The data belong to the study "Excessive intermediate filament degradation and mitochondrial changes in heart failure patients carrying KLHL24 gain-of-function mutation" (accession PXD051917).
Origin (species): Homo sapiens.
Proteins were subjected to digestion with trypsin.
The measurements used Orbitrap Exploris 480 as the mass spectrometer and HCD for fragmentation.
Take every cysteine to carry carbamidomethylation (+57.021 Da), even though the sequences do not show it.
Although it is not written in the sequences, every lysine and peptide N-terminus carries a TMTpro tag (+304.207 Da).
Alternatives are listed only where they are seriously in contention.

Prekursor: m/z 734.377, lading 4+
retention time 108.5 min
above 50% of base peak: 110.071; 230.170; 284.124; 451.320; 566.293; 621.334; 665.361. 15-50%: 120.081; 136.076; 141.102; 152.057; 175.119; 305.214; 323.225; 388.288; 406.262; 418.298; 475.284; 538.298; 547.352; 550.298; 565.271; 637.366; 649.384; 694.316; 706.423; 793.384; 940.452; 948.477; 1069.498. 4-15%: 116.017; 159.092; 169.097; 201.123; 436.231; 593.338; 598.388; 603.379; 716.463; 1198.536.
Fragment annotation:
mz,ion
175.119,y1
436.231,y3
565.271,y4
694.316,y5
793.384,y6
940.452,y7
1069.498,y8
1198.536,y9
406.262,b1
566.293,b2
665.361,b3
948.477,b6
538.298,a2
637.366,a3
141.102,int. PA-CO
169.097,int. PA
284.124,int. PAD
547.352,int. NK
120.081,immonium F
305.214,whole tag
Suggested sequence: TCVPADINKEEEFVEEFNR
Confidence: 0.99
PTMs: only the fixed ones
Formula: C116[13C]14H202N28[15N]4O42S
Explained intensity: 53%
Protein match: E3 ubiquitin-protein ligase XIAP (XIAP, P98170)
Protein's organism: Homo sapiens
Residues whose order the peaks leave open: P4-D6, I7-E10, F17-N18